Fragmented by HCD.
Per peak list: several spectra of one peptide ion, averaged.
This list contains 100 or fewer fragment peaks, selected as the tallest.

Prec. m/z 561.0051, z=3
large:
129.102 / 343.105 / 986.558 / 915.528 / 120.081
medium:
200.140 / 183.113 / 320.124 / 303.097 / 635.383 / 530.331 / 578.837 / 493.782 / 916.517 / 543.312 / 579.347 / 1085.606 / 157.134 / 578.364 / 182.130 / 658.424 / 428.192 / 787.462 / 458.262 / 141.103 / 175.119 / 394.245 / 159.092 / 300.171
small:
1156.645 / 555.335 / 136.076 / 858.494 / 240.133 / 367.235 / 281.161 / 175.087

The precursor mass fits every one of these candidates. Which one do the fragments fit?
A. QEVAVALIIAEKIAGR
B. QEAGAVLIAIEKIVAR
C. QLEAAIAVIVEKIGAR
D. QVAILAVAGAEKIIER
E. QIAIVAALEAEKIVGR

Answer: D (QVAILAVAGAEKIIER). How many b and y ions does each candidate match? 1 for A, 1 for B, 1 for C, 15 for D and 5 for E.

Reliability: 99%
Identified fragments:
mz,ion
175.119,y1
200.140,a2
281.161,b3-H2O
394.245,y6²⁺
458.262,y8²⁺
493.782,y9²⁺
530.331,y4
543.312,y10²⁺
555.335,prec-NH3³⁺
578.364,b6-H2O
578.837,y11²⁺
579.347,b6-NH3
635.383,y12²⁺
658.424,y5
787.462,y6
858.494,y7
915.528,y8
916.517,y8 isotope
986.558,y9
1085.606,y10
1156.645,y11